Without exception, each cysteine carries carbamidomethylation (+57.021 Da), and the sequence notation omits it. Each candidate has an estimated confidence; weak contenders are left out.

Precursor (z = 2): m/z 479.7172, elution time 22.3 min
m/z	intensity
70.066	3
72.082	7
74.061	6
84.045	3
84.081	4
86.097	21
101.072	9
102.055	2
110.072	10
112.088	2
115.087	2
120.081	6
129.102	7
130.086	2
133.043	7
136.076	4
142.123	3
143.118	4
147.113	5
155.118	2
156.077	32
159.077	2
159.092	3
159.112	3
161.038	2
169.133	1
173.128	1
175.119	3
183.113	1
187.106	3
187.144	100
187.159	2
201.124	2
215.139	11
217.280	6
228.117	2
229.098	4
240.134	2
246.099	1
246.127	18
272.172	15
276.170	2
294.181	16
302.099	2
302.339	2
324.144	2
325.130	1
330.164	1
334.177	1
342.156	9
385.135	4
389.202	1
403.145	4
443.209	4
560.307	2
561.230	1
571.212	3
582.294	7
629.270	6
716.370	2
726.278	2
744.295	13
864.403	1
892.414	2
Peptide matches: {"TIDGETWH": "99%"}
Mods: none; Formula: C42H59N11O15; Calculated monoisotopic mass: 957.4192 Da; Share of listed intensity explained: 57%; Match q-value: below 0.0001; Protein match: Protein Translation Elongation Factor 1B subunitbeta (EF-1Bb)/1-gamma (QR46_0983, A0A132NY55); Protein positions: 394-401; Precursor neutral mass: 957.420 Da; Order not fixed by the main ion series: T1-I2, G4-E5
Assignments: {"74.06": "a(1)", "84.05": "imm(E-H2O)", "86.10": "imm(L/I)", "102.06": "imm(E)", "110.07": "imm(H)", "156.08": "y(1)", "159.09": "imm(W)", "187.14": "a(2)", "215.14": "b(2)", "302.10": "int DGE", "324.14": "y(2)-H2O", "330.16": "b(3)", "342.16": "y(2)", "403.15": "int DGET", "443.21": "y(3)", "629.27": "y(5)", "726.28": "y(6)-H2O", "744.30": "y(6)"}

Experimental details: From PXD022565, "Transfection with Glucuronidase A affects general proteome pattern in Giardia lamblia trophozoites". organism=Giardia duodenalis assemblage B. The study tests how stable transfection with a plasmid expressing a foreign gene (E. coli glucuronidase A, GusA, with a puromycin resistance marker) changes the whole proteome of Giardia lamblia WBC6 trophozoites. Untransfected and GusA-transfected trophozoites were compared by label-free shotgun proteomics with three biological replicates each and three repeat injections. Trophozoite pellets lysed in 8 M urea, reduced, alkylated, acetone precipitated, trypsin digested; 500 ng injected in triplicate on EASY-nLC 1000 C18 60 min gradient, Q Exactive HF, top-15 data-dependent acquisition. Sample conditions: strain: WBC6; material: trophozoites; genotype: wild type (untransfected); medium: modified TYI-S-33. The proteins were cleaved with trypsin. For these measurements the instrument was Q Exactive HF and fragmentation was done by HCD.